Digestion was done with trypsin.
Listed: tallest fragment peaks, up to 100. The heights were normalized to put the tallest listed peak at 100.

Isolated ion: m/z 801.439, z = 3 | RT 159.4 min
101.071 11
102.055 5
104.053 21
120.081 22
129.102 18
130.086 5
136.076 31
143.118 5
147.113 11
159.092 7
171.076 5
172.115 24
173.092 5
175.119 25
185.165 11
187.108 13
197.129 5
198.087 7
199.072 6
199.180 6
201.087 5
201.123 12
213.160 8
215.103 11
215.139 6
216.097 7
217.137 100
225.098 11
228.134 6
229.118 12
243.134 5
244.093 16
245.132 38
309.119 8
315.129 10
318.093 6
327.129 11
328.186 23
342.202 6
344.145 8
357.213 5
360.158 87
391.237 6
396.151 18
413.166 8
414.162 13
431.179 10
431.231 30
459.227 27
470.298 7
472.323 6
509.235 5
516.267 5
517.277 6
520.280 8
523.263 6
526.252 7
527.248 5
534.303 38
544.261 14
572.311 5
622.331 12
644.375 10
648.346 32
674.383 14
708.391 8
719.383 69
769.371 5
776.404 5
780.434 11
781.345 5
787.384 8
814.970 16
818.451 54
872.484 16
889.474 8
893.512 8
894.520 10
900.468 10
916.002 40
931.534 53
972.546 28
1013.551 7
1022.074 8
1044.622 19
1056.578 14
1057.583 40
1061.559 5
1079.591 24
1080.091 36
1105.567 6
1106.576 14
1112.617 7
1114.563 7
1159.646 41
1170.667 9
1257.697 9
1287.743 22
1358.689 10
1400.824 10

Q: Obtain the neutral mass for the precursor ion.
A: Computed: 2401.295 Da. Method: (m/z − 1.00728) × 3.

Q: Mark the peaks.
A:
mz,ion
217.14,a2
360.16,b3
719.38,y6
818.45,y7
931.53,y8
1159.65,y10
916.00,y16++
245.13,b2
534.30,y4
1080.09,y19++ isotope
648.35,y5
136.08,Y immonium
431.23,a4
972.55,y17++
459.23,b4
175.12,y1
1079.59,y19++
328.19,int LDV
1287.74,y11
104.05,M immonium
1044.62,y9
872.48,y15++
814.97,y14++
187.11,int DV-CO
201.12,int IS
229.12,int LD
622.33,b11++
185.17,int VI-CO
215.10,int DV
1400.82,y12
644.38,y11++
1358.69,b12
431.18,int ISN(deam)D
344.15,int N(deam)DL
1022.07,y18++
213.16,int VI
470.30,int DLLK
517.28,y4-NH3
342.20,int DLL
318.09,int SN(deam)D
572.31,b5
357.21,int LKD

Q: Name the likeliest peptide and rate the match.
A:
1) MLDVISN(deam)DLLKDILVANPYVR: 0.99

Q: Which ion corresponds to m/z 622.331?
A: For m/z 622.331, the assignment is b11++: the first 11 residues (MLDVISNDLLK), charge 2+.

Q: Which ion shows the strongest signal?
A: m/z: 217.137 | Ion: a2 | Description: the first 2 residues (ML), charge 1+, minus CO